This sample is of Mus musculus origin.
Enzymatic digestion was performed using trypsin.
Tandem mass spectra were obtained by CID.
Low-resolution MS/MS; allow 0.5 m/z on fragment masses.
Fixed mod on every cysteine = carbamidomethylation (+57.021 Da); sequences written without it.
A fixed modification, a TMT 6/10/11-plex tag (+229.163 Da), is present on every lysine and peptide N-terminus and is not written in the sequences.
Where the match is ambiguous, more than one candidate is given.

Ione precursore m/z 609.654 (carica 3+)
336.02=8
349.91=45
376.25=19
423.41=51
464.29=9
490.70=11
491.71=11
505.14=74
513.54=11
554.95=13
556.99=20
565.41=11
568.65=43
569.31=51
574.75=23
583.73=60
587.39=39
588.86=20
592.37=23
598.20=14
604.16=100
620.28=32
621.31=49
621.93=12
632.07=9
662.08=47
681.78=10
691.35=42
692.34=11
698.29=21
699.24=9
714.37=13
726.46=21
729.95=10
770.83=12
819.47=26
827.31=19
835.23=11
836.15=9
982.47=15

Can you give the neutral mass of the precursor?
M = (m/z − 1.00728) × 3 = 1825.940 Da.

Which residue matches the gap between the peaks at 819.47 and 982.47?
The distance between the peaks is 163.00, which fits the residue mass of tyrosine (Y), 163.06.

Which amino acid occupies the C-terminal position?
Lysine, symbol K.

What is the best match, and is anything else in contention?
1) SFPHFYQADEK (99%)

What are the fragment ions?
- b6++ or y2+, 505.14
- b5++, 423.41
- b9++, 662.08
- b4++, 349.91
- b7++, 568.65
- y4+, 691.35
- y3+, 620.28
- y5+, 819.47
- b10++, 726.46
- b4+, 698.29
- y1+, 376.25
- y6+, 982.47
- y4+ iso1, 692.34
- y7++, 565.41
- b4+ iso1, 699.24
- b2+, 464.29

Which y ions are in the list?
y1, y3, y4, y5, y6 and y7.